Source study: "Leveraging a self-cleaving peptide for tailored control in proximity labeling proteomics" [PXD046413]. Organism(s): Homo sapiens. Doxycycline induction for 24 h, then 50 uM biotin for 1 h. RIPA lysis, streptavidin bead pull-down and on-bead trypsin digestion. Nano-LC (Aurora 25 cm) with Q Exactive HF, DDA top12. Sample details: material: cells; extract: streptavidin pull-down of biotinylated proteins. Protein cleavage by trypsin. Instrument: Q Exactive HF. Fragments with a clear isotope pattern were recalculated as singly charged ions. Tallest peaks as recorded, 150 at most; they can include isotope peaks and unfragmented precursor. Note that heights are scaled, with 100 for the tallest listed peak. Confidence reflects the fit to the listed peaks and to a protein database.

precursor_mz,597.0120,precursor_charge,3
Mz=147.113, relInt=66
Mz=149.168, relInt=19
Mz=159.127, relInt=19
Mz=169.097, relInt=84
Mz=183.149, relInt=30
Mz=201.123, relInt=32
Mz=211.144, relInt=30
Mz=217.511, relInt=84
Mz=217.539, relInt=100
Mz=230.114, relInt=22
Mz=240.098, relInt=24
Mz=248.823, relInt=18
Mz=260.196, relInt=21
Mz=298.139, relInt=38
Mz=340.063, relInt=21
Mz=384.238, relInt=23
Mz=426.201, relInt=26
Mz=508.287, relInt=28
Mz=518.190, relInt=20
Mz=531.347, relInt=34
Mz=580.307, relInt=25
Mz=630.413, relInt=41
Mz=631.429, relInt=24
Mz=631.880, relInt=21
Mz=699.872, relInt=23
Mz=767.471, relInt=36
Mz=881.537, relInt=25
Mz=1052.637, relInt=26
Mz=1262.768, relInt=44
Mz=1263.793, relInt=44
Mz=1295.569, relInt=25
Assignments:
- y1 +K, 147.113
- y2 +I, 260.196
- y5 +ASL, 531.347
- y6 +V, 630.413
- y7 +H, 767.471
- y7++, 384.238
- y10 +TAL, 1052.637
- y12 +PL, 1262.768
- y12++, 631.880
- b2 +PA, 169.097
- b3 +E, 298.139
- b4 +Q, 426.201
- b11++, 580.307
- b14-H2O++, 699.872
- int(PL-CO), 183.149
- int(SL), 201.123
- int(PL), 211.144
- int(QT), 230.114
Ranking:
* PAEQTPLTALHVASLIK: 99%
PTMs: none
Molecular formula: C81H137N21O24
Monoisotopic mass: 1788.0145 Da
Error: -0.2 ppm
Explained intensity: 58%
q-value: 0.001
Protein: Aldehyde dehydrogenase 1A1 (ALDH1A1, P00352)
Taxon: Homo sapiens
Measured neutral mass: 1788.014 Da